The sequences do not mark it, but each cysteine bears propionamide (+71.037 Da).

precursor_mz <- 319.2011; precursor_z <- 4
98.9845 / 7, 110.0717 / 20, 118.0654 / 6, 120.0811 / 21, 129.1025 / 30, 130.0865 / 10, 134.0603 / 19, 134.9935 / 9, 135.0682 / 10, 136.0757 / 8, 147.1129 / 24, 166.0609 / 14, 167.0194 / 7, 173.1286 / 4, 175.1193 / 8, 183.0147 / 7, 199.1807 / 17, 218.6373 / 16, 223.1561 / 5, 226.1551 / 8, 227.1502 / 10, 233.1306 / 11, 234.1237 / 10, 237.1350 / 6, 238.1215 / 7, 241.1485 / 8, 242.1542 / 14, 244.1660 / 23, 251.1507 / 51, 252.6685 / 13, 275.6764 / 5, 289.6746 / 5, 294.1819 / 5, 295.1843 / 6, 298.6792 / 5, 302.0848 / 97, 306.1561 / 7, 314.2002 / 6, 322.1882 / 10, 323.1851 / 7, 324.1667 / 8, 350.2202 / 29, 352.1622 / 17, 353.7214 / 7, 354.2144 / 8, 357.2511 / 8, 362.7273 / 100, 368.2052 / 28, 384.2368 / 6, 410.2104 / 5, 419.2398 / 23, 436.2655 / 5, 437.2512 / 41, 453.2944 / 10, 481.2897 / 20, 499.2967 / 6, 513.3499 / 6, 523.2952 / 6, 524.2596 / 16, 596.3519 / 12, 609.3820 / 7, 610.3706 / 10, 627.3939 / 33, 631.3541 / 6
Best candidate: IHVSIPNRIPK
Estimated confidence: high
Modified residues: none
Calculated mass: 1272.7666 Da
Mass error: +6.8 ppm
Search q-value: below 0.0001
Measured neutral mass: 1272.775 Da
Residues the ladder does not order: I1-H2
Peak labels:
147.1129 y1+
244.1660 y2+
357.2511 y3+
513.3499 y4+
627.3939 y5+
314.2002 y5++
362.7273 y6++
242.1542 y6+++
251.1507 b2+
350.2202 b3+
437.2512 b4+
129.1025 y1-H2O+
130.0865 y1-NH3+
226.1551 y2-H2O+
610.3706 y5-NH3+
354.2144 y6-NH3++
419.2398 b4-H2O+
223.1561 a2+
237.1350 internal-HV
306.1561 internal-HVS-H2O
324.1667 internal-HVS
368.2052 internal-PNR
384.2368 internal-NRI
481.2897 internal-IPNR
110.0717 imm. H

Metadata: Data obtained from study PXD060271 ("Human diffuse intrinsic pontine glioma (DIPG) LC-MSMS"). Source organism: Homo sapiens. Proteolysis: trypsin. Note that the data were acquired on Q Exactive HF with HCD fragmentation.